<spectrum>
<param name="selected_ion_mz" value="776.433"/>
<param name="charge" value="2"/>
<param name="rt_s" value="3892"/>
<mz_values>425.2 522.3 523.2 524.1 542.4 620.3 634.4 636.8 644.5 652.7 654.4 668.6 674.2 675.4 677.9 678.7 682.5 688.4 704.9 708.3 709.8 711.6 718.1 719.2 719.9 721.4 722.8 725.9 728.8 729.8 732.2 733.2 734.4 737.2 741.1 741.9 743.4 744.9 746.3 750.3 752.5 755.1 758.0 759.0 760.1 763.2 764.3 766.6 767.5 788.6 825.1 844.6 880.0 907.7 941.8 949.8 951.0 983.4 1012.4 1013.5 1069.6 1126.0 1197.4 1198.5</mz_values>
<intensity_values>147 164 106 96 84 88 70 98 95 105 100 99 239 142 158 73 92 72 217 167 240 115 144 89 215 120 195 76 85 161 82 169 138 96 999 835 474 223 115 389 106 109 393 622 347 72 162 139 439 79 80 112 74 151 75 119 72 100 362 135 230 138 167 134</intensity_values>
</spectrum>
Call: LGALGAGPAAVGAAAAASR [90%]
Modifications: none; Formula: C66H114N22O21; Bonds covered: 6 of 18
Matched peaks: b7-H2O = 522.3, y8 = 674.2, b9 = 708.3, y18^2+ = 719.9, precursor-H2O^2+ = 767.5, y12 = 1012.4, y12 iso1 = 1013.5, y13 = 1069.6, y15 = 1197.4, y15 iso1 = 1198.5

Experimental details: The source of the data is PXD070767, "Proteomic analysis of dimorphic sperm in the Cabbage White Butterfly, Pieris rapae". Sampled organism(s): Pieris rapae rapae. Sperm from ejaculatory duct separated by panning in PBS with protease inhibitor, pelleted; tryptic peptides on 50 cm PepMap C18, 240 min gradient, Orbitrap Fusion Lumos DDA positive mode, CID MS2; label-free quantification in Proteome Discoverer 2.4. Digestion enzyme: trypsin. Run on Orbitrap Fusion Lumos, fragmented with CID. Fragment masses are of low resolution, good to about 0.5 m/z.